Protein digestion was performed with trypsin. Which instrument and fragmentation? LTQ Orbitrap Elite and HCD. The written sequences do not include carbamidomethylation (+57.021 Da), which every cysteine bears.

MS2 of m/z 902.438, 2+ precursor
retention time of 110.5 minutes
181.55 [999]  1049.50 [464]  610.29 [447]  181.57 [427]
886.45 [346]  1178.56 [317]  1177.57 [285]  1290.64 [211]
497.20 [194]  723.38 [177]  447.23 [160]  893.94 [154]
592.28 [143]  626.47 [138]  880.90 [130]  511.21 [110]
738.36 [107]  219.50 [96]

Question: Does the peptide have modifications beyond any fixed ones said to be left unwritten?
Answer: None.

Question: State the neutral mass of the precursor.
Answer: A neutral mass of 1802.861 Da follows from (m/z − 1.00728) × 2.

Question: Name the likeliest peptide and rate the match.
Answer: GIGDGNLQYYLYNWK
Confidence in the match: high
Other candidates: none found

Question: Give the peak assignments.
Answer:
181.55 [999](n/a)  1049.50 [464](y7)  610.29 [447](y4)  181.57 [427](n/a)
886.45 [346](y6)  1178.56 [317](n/a)  1177.57 [285](y8)  1290.64 [211](y9)
497.20 [194](b6-NH3)  723.38 [177](y5)  447.23 [160](y3)  893.94 [154](prec-NH3^2)
592.28 [143](y4-H2O)  626.47 [138](n/a)  880.90 [130](n/a)  511.21 [110](n/a)
738.36 [107](n/a)  219.50 [96](n/a)